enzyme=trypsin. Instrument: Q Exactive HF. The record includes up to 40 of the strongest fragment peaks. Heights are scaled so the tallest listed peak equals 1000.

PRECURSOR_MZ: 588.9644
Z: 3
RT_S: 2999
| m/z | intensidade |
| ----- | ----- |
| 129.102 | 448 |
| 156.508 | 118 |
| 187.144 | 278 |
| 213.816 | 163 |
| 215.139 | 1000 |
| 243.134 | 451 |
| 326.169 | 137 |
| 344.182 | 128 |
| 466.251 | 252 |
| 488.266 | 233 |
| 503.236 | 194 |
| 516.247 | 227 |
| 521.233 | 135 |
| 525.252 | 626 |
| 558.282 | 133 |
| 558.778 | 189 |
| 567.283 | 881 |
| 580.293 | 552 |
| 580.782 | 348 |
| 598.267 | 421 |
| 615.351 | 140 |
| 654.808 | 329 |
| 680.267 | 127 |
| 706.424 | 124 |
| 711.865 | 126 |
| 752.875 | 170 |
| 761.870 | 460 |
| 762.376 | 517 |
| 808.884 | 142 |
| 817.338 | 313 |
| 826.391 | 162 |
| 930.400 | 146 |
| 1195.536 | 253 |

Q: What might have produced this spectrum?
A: {"IETLIHQLHSDKDSE": 0.99}

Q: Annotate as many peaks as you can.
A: 215.139 a2+, 243.134 b2+, 326.169 b3-H2O+, 344.182 b3+, 521.233 y9-NH3++, 598.267 y10++, 654.808 y11++, 680.267 y6+, 752.875 y13-H2O++, 761.870 y13++, 762.376 y13++ 13C, 817.338 y7+, 826.391 y14++, 930.400 y8+, 1195.536 y10+

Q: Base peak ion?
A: The peak at m/z 215.139 is the ion a2+, which here means the first 2 residues (IE), charge 1+, minus CO.

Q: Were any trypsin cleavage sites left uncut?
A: The sequence shows 1: after K12.

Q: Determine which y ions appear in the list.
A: y6, y7, y8, y10, y11, y13 and y14.

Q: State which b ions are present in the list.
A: b2 and b3.